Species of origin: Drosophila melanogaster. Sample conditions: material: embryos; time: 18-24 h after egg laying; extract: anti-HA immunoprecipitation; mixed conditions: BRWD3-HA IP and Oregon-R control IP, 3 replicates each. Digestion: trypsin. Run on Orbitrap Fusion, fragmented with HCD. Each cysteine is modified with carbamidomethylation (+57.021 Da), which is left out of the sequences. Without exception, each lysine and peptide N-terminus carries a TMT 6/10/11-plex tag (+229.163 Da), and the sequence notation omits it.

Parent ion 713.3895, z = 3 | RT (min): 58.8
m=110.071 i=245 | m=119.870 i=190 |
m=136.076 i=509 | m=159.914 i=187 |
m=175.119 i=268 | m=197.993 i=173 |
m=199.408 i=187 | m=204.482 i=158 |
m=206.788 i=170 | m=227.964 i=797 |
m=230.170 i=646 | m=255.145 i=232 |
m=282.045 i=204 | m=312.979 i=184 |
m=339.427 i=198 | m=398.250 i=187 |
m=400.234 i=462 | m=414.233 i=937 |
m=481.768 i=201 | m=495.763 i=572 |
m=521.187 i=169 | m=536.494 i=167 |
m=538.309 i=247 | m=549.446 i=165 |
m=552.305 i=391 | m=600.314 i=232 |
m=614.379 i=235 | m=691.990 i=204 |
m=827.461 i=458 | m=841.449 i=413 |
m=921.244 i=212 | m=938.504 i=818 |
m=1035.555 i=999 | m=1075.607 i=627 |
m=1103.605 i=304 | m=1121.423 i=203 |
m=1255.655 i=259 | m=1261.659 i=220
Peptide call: RPTNEYLPPAAANEIPR
Match confidence: good, 90%
Elemental formula: C92[13C]4H153N26[15N]O28 | Monoisotopic mass: 2137.1483 Da | Backbone bonds with an ion: 6 of 16 | Protein: Inactive serine protease scarface (scaf, Q7K5M0) | Location: 286-302 | Order not shown by the fragments: R1-E5, A10-P16
Matched peaks:
m=110.071 i=245 (none) | m=119.870 i=190 (none) |
m=136.076 i=509 (immonium Y) | m=159.914 i=187 (none) |
m=175.119 i=268 (y1) | m=197.993 i=173 (none) |
m=199.408 i=187 (none) | m=204.482 i=158 (none) |
m=206.788 i=170 (none) | m=227.964 i=797 (none) |
m=230.170 i=646 (cleaved tag) | m=255.145 i=232 (y2-17) |
m=282.045 i=204 (none) | m=312.979 i=184 (none) |
m=339.427 i=198 (none) | m=398.250 i=187 (none) |
m=400.234 i=462 (none) | m=414.233 i=937 (b5^2) |
m=481.768 i=201 (none) | m=495.763 i=572 (b6^2) |
m=521.187 i=169 (none) | m=536.494 i=167 (none) |
m=538.309 i=247 (none) | m=549.446 i=165 (none) |
m=552.305 i=391 (b7^2) | m=600.314 i=232 (none) |
m=614.379 i=235 (none) | m=691.990 i=204 (none) |
m=827.461 i=458 (b5) | m=841.449 i=413 (y8) |
m=921.244 i=212 (none) | m=938.504 i=818 (y9) |
m=1035.555 i=999 (y10) | m=1075.607 i=627 (a7) |
m=1103.605 i=304 (b7) | m=1121.423 i=203 (none) |
m=1255.655 i=259 (none) | m=1261.659 i=220 (none)